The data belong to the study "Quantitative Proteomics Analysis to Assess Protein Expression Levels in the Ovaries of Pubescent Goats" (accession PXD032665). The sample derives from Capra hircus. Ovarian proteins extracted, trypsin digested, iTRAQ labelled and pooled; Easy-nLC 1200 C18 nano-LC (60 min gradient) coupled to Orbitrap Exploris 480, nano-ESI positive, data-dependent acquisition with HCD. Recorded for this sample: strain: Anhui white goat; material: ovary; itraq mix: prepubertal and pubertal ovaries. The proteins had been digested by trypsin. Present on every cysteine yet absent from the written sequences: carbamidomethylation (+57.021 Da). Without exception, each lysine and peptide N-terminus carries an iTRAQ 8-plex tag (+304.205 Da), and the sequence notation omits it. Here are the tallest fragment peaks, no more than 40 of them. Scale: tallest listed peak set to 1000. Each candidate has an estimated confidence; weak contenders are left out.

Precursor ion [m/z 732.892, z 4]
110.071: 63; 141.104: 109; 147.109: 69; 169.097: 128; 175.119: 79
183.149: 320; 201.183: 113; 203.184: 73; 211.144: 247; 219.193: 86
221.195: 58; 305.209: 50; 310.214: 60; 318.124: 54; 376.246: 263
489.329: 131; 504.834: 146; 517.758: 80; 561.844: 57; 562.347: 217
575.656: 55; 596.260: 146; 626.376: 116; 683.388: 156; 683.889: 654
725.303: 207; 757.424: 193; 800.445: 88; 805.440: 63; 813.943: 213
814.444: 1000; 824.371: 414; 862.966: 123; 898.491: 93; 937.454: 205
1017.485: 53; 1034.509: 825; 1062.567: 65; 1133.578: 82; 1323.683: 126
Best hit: ALSKDQDFNPAVPLVENFCR 0.99
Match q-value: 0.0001; Protein match: Prothrombin (F2, A0A452FX21); Species: Capra hircus; Residues the ladder does not order: S3-K4, N17-C19
Matched peaks: y1 175.119 | y4 596.260 | y5 725.303 | y6 824.371 | y7 937.454 | y8 1034.509 | y8²⁺ 517.758 | y9 1133.578 | b1 376.246 | b2 489.329 | b4²⁺ 504.834 | b5²⁺ 562.347 | b6²⁺ 626.376 | b7²⁺ 683.889 | b8²⁺ 757.424 | b9²⁺ 814.444 | b10²⁺ 862.966 | b11²⁺ 898.491 | y2-NH3 318.124 | y8-NH3 1017.485 | b9-H2O²⁺ 805.440 | int. PA-CO 141.104 | int. PA 169.097 | int. PL-CO 183.149 | int. PL 211.144 | int. VPL 310.214 | cleaved tag 305.209